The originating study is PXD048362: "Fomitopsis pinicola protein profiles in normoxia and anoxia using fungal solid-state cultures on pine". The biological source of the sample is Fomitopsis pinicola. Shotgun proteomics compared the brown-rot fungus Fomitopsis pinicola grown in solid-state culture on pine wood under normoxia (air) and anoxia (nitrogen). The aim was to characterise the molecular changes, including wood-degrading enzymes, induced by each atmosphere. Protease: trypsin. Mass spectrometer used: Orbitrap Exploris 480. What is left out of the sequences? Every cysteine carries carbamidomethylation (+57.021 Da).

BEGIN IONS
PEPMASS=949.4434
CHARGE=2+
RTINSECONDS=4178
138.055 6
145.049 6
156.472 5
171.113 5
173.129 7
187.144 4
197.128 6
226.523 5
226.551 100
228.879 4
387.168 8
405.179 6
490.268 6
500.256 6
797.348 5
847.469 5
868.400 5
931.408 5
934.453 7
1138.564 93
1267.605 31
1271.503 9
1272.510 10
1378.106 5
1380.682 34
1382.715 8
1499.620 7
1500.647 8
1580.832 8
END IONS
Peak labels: 797.348 -> y6, 868.400 -> y7 +A, 1271.503 -> y10 +NCE, 1499.620 -> y12 +EV, 197.128 -> b2-18, 187.144 -> a2, 1272.510 -> y10+i
Proposed peptide: LTIAEVNCEAYEGLCR
Estimated probability: 90%
Precursor mass error: +0.7 ppm
Intensity explained: 11%
Bond coverage: 4 of 15
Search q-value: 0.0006
Source protein: Thioredoxin domain-containing protein (FOMPIDRAFT_1033082, S8F888)
Residues whose order the peaks leave open: L1-A4, E5-V6, N7-E9, Y11-R16